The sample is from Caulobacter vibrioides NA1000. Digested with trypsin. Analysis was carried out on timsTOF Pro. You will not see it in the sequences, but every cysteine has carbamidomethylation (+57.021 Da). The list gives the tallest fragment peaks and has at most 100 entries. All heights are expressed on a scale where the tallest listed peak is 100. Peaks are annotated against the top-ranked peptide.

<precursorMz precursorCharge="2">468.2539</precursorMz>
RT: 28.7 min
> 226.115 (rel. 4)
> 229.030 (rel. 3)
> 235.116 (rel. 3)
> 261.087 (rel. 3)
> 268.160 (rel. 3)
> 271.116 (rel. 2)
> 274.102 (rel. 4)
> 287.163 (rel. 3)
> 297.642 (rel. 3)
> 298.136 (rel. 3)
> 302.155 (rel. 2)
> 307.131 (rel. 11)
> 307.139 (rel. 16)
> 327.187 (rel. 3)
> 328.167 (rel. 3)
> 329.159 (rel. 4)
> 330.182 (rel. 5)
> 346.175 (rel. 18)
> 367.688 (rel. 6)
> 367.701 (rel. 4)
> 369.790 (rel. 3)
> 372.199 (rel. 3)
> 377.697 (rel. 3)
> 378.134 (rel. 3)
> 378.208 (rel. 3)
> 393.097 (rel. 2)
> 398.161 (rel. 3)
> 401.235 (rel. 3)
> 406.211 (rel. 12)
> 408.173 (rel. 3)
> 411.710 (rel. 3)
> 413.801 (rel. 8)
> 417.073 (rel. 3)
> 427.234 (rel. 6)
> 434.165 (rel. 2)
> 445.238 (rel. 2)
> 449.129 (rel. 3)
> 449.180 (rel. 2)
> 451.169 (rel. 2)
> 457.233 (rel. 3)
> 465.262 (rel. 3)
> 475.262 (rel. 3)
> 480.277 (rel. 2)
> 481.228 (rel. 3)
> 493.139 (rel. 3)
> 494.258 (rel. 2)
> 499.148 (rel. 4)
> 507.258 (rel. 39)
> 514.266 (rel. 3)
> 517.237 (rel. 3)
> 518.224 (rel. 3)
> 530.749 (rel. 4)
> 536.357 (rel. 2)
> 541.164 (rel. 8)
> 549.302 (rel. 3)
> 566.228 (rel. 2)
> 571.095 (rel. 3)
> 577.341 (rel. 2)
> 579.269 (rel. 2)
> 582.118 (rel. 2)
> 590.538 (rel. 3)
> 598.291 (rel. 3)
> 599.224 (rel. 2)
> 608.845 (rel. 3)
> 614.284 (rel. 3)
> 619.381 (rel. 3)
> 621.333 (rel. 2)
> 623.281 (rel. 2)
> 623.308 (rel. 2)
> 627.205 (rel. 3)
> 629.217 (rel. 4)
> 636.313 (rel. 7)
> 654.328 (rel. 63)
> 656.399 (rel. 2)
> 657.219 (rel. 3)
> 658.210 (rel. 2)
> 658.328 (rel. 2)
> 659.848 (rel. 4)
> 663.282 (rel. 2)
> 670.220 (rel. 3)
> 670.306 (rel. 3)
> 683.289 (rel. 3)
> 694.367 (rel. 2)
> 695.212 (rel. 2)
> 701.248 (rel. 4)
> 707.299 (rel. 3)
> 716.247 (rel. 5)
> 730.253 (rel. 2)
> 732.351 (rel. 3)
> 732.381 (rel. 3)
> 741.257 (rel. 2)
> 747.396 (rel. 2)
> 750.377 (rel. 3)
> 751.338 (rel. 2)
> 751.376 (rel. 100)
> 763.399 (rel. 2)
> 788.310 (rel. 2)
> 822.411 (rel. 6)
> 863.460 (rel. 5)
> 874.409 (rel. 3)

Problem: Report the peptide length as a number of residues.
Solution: It contains 8 residues.

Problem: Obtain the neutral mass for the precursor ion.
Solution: M = (m/z − 1.00728) × 2 = 934.493 Da.

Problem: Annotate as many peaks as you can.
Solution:
751.376,y6
654.328,y5
507.258,y4
346.175,int(PFT)
307.139,y2
406.211,y3
636.313,y5-H2O
822.411,y7
411.710,y7++

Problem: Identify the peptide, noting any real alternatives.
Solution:
  LAPFTVCK	99%